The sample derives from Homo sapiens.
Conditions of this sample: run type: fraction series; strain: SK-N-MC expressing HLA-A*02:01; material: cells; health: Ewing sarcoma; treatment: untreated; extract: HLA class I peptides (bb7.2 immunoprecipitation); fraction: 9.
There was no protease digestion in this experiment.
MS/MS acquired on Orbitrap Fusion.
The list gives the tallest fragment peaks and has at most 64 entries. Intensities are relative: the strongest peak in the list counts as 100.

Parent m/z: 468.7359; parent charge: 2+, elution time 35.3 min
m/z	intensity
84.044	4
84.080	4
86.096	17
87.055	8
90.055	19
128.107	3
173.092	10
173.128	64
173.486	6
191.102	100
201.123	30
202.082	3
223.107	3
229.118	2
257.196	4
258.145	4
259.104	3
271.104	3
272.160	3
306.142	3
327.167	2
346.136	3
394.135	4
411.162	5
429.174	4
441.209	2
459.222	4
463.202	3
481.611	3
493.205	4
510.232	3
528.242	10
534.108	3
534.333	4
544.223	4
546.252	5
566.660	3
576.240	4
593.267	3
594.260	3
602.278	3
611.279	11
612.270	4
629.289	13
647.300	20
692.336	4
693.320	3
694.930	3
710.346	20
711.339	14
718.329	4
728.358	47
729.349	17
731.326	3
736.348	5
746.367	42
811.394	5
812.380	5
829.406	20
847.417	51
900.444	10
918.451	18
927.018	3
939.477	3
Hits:
- SLGSNSTVTA | confident, 99%
Calculated mass: 935.4560 Da; Cleavages seen: 7 of 9; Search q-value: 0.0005; Source protein: Ubiquitin-associated protein 2-like (UBAP2L, Q14157); Protein positions: 765-774; Species: Homo sapiens; Precursor neutral mass: 935.457 Da
Interpreted peaks:
84.044	4	unassigned
84.080	4	unassigned
86.096	17	L/I immonium
87.055	8	N immonium
90.055	19	y1+
128.107	3	unassigned
173.092	10	y2-H2O+
173.128	64	a2+
173.486	6	unassigned
191.102	100	y2+
201.123	30	b2+
202.082	3	internal-SN
223.107	3	unassigned
229.118	2	unassigned
257.196	4	unassigned
258.145	4	b3+
259.104	3	internal-GSN
271.104	3	unassigned
272.160	3	y3-H2O+
306.142	3	unassigned
327.167	2	b4-H2O+
346.136	3	internal-GSNS
394.135	4	unassigned
411.162	5	unassigned
429.174	4	unassigned
441.209	2	b5-H2O+
459.222	4	b5+
463.202	3	unassigned
481.611	3	unassigned
493.205	4	unassigned
510.232	3	unassigned
528.242	10	b6-H2O+
534.108	3	unassigned
534.333	4	unassigned
544.223	4	unassigned
546.252	5	b6+
566.660	3	unassigned
576.240	4	unassigned
593.267	3	unassigned
594.260	3	unassigned
602.278	3	unassigned
611.279	11	unassigned
612.270	4	unassigned
629.289	13	b7-H2O+
647.300	20	b7+
692.336	4	unassigned
693.320	3	unassigned
694.930	3	unassigned
710.346	20	unassigned
711.339	14	unassigned
718.329	4	unassigned
728.358	47	b8-H2O+
729.349	17	unassigned
731.326	3	unassigned
736.348	5	y8+
746.367	42	b8+
811.394	5	unassigned
812.380	5	unassigned
829.406	20	b9-H2O+
847.417	51	b9+
900.444	10	unassigned
918.451	18	unassigned
927.018	3	unassigned
939.477	3	unassigned